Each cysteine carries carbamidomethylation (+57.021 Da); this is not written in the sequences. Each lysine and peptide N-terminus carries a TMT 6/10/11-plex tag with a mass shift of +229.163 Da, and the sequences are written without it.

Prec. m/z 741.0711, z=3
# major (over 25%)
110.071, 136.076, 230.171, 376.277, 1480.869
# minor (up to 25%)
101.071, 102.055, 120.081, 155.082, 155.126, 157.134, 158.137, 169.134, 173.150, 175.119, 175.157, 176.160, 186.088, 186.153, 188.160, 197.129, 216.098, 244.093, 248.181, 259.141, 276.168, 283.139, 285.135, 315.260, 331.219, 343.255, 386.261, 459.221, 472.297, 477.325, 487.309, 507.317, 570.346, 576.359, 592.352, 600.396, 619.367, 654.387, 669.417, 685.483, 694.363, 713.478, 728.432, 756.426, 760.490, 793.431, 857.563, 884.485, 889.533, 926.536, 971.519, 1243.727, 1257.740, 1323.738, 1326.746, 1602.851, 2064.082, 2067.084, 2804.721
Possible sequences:
* LEFHQSVFDELRDK: confident
Modified residues: only the fixed ones
Chemical formula: C95[13C]8H159N23[15N]2O29
Precursor mass error: -1.3 ppm
Backbone bonds with an ion: 9 of 13
Protein: Negative elongation factor B (NELFB, Q8WX92)
Position in protein: 59-72
Protein's organism: Homo sapiens
Precursor neutral mass: 2220.191 Da
Stretches of unproven order: V7-D9, L11-D13
Assigned peaks:
immonium Q 101.071
immonium E 102.055
immonium H 110.071
immonium F 120.081
cleaved tag 230.171
a1 315.260
b1 343.255
y1 376.277
b2 472.297
b3 619.367
a4 728.432
b4 756.426
y4 760.490
b5 884.485
y5 889.533
b6 971.519
y11 1602.851

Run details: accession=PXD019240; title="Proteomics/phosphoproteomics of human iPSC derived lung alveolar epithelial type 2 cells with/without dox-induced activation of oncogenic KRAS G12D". The material is from Homo sapiens. Experimental condition: strain: iPSC line with NKX2-1 GFP and SFTPC tdTomato reporters; material: iPSC-derived alveolar epithelial type 2 cells; genotype: doxycycline-inducible KRAS G12D in AAVS1; extract: whole proteome; tmt mix: doxycycline vs vehicle. Peptides were generated by digestion with trypsin. Acquisition was done on Q Exactive HF-X. Fragment m/z values are singly charged equivalents where a charge could be assigned, and as recorded otherwise.